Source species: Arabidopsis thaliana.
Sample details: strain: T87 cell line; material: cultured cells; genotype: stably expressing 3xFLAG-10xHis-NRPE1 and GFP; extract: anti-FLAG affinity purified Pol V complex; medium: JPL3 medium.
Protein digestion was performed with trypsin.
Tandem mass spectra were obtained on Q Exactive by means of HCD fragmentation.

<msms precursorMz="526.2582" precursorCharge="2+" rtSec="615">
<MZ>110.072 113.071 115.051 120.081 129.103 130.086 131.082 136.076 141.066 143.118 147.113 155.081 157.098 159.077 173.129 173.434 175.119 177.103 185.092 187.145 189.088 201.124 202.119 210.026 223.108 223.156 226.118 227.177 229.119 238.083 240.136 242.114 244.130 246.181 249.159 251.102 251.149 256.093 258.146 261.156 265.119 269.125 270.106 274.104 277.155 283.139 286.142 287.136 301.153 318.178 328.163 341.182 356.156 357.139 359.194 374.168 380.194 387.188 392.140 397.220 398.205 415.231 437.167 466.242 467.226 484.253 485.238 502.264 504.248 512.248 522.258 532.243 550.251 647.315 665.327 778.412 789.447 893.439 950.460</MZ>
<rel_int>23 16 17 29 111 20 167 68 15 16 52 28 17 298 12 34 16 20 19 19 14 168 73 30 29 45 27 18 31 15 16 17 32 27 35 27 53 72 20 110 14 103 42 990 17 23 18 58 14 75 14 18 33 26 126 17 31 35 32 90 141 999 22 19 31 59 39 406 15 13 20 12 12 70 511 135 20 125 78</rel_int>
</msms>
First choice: TGDIYSPGNK, probability 99%
Modified residues: none
Molecular formula: C45H70N12O17
Precursor error: +3.5 ppm
Backbone bonds with an ion: 9 of 9
Neutral mass: 1050.502 Da
Stretches of unproven order: none
What each peak is: y4 415.23 | b3 274.10 | y6 665.33 | y5 502.26 | b2 159.08 | internal DI-28 201.12 | a2 131.08 | y4-17 398.21 | y7 778.41 | a4 359.19 | y8 893.44 | y1-18 129.10 | y2 261.16 | internal PGN 269.13 | y4-18 397.22 | y9 950.46 | y3 318.18 | b3-18 256.09 | y6-18 647.32 | Imm-Y 136.08 | y5-18 484.25 | y1 147.11 | y5-17 485.24 | internal IY-28 249.16 | b4 387.19 | internal SPGN 356.16 | y2-17 244.13 | internal DI 229.12 | internal YS-28 223.11 | internal PG 155.08 | internal YS 251.10 | a5 522.26 | y1-17 130.09 | internal SP 185.09 | internal GDI 286.14 | internal IY 277.16 | internal SPG 242.11 | internal SP-28 157.10 | b2-18 141.07 | y3-17 301.15 | b5 550.25 | b5-18 532.24